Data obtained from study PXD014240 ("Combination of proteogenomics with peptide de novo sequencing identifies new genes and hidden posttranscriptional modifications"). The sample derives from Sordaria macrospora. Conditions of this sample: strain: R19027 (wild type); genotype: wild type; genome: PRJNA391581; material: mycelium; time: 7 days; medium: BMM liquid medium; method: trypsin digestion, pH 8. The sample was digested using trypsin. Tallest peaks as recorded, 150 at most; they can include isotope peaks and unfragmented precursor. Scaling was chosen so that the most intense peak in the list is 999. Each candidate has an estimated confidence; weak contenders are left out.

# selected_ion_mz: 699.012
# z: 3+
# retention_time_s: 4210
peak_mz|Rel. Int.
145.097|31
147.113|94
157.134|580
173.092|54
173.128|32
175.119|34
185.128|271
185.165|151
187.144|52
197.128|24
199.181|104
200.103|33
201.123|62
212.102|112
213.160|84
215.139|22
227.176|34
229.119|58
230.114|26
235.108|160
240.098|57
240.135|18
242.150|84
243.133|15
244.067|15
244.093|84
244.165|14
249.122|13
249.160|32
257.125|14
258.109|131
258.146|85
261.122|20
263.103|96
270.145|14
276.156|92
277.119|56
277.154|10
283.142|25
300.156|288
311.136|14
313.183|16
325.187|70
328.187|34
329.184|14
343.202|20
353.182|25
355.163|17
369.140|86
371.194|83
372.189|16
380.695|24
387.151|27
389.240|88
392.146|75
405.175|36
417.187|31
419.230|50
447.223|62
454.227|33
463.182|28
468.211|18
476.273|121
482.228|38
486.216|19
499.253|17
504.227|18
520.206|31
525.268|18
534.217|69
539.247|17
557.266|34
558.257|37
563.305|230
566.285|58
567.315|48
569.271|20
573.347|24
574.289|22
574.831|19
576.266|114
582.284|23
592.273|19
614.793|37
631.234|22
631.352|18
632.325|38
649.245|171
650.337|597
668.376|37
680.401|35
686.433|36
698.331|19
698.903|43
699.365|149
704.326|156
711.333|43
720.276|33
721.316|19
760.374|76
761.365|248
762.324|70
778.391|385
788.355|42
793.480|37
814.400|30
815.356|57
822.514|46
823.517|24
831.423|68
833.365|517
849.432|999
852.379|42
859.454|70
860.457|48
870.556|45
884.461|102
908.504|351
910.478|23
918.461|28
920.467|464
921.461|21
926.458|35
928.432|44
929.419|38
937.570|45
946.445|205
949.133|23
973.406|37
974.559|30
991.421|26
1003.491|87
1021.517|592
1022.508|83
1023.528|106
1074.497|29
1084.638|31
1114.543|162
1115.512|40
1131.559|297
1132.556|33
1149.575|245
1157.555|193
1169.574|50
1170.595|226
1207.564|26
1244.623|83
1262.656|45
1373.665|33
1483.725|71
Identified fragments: 849.432: y8, 650.337: y6, 1021.517: y10, 157.134: a2, 833.365: b7, 920.467: y9, 778.391: y7, 1131.559: y11-H2O, 300.156: b3, 185.128: b2, 761.365: y7-NH3, 1149.575: y11, 563.305: y5, 946.445: b8, 1157.555: b10-H2O, 235.108: internal DF-CO, 704.326: b6, 258.109: internal EQ, 476.273: y4, 576.266: b5, 212.102: internal QT-H2O, 263.103: internal DF, 147.113: y1, 276.156: y2, 389.240: y3, 369.140: internal EQE-H2O, 258.146: y2-H2O, 242.150: internal IQ, 371.194: internal QEI, 760.374: y14++, 392.146: internal DFE, 534.217: internal FEQE, 831.423: y8-H2O, 447.223: b4, 201.123: internal SL, 566.285: y11-H2O++, 229.119: internal LD, 240.098: internal EQ-H2O, 815.356: b7-H2O, 277.119: internal FE, 173.092: internal TA, 419.230: a4, 1262.656: y12, 928.432: b8-H2O, 929.419: b8-NH3, 632.325: y6-H2O, 558.257: b5-H2O, 405.175: internal FEQ, 200.103: internal AQ, 1132.556: y11-H2O 13C, 173.128: internal SL-CO, 520.206: internal DFEQ, 145.097: internal TA-CO, 1074.497: b9, 918.461: a8, 387.151: internal EQE, 230.114: internal QT, 353.182: internal QEI-H2O, 380.695: y7-H2O++, 215.139: internal EI-CO, 499.253: internal QEIQ, 372.189: internal QTAA, 243.133: internal EI, 249.122: internal FE-CO
Call: ALDFEQEIQTAAQSSSLEK (prob. 0.99)
Modifications: none
Chemical formula: C89H143N23O35
Monoisotopic mass: 2094.0117 Da
Intensity explained: 69%
Cleavages seen: 17 of 18
Measured neutral mass: 2094.014 Da
Cleavage: one end was not made by the enzyme
Stretches of unproven order: A1-L2